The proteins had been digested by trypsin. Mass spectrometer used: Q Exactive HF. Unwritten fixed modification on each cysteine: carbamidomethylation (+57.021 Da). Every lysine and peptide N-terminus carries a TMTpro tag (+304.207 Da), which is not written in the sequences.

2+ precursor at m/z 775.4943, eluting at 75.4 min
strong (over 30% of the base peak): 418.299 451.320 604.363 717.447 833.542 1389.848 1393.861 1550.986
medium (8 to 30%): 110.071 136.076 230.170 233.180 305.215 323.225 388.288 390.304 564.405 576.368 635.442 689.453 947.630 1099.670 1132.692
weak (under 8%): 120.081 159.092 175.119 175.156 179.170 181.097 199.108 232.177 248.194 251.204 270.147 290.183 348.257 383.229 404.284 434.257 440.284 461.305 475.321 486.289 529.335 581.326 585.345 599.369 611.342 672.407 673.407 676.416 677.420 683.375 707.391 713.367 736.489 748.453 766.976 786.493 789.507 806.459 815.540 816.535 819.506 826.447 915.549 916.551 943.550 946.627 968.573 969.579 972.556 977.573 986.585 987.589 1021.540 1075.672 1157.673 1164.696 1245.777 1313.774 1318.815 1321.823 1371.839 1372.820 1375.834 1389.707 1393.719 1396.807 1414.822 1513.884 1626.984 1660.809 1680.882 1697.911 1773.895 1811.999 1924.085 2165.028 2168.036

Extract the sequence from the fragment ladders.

Taking the precursor at m/z 775.4943 with its charge of 2+, we get a neutral mass of 1548.974 Da.

y ladder from the C-terminus, baseline water + proton = 19.018:
y1 451.320: +432.302 = K(+304.21)
y2 564.405: +113.085 = L/I
y3 635.442: +71.037 = A
y4 736.489: +101.047 = T
y5 833.542: +97.053 = P
y6 946.627: +113.085 = L/I
y7 1075.672: +129.045 = E
y8 1132.692: +57.020 = G
Intact peptide (MH+) less the final y ion: 417.29 = L/I with the terminal +304.21

Take a proton (1.007) as the start and read the b series from the N-terminus:
b1 418.299: +417.292 = L/I with the terminal +304.21
b2 475.321: +57.022 = G
b3 604.363: +129.042 = E
b4 717.447: +113.084 = L/I
b6 915.549: +198.102 = a gap that may be P + T (this step gives no order)
b7 986.585: +71.036 = A
b8 1099.670: +113.085 = L/I
Between the last b ion and the whole peptide (MH+ - H2O): 432.30 = K(+304.21)

The matching sequence is IGELPTALK, which has a calculated mass of 1548.974 Da. Telling L from I takes more than these masses.

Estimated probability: 0.99
Labelled peaks: int. PT-H2O at 181.097, int. PT at 199.108, int. PTA at 270.147, whole tag at 305.215, int. LPTA at 383.229, a1 at 390.304, b1 at 418.299, y1 at 451.320, b2 at 475.321, y7-H2O²⁺ at 529.335, y2 at 564.405, a3 at 576.368, b3 at 604.363, y3 at 635.442, a4 at 689.453, b4 at 717.447, y4 at 736.489, p-NH3²⁺ at 766.976, y5-H2O at 815.540, y5 at 833.542, b6 at 915.549, y6 at 946.627, b7-H2O at 968.573, b7-H2O iso1 at 969.579, b7 at 986.585, y7 at 1075.672, b8 at 1099.670, y8 at 1132.692